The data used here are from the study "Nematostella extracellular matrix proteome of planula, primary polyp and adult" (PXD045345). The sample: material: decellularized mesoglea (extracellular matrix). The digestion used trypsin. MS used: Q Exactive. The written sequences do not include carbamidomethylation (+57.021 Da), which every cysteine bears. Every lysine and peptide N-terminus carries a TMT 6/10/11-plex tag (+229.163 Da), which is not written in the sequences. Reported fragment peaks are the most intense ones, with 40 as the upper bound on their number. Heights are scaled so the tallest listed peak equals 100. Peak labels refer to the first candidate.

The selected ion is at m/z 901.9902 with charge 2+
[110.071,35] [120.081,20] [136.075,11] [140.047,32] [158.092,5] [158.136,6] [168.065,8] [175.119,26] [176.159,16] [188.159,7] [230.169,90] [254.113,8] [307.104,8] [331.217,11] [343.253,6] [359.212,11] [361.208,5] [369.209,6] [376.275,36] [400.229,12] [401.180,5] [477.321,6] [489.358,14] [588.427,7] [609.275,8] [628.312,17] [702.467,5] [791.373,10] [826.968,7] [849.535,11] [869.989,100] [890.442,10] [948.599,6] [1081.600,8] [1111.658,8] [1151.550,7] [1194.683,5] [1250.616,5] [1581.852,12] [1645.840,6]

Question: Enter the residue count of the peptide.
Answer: Length: 11 residues.

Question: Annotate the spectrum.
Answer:
376.275	y1
489.358	y2
588.427	y3
702.467	y4
849.535	y5
948.599	y6
1111.658	y7
359.212	b1
628.312	b4-CH4SO
791.373	b5-CH4SO
890.442	b6-CH4SO
1151.550	b8-CH4SO
1250.616	b9-CH4SO
331.217	a1
869.989	parent-CH4SO++
120.081	immonium F
136.075	immonium Y
230.169	intact tag

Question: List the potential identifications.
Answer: EM[Oxidation]ADYVFNVLK
Match confidence: almost certain
Not ruled out: none close

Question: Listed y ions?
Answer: y1, y2, y3, y4, y5, y6 and y7.

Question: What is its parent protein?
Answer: Steroid 21-hydroxylase (NEMVEDRAFT_v1g182833, A7RWT1), residues 254 to 264; it is shared, with other genes numbering 1.

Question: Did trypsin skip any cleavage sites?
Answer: None were missed.

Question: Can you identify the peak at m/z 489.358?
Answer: The annotation at m/z 489.358 is y2, which stands for the last 2 residues (LK), charge 1+.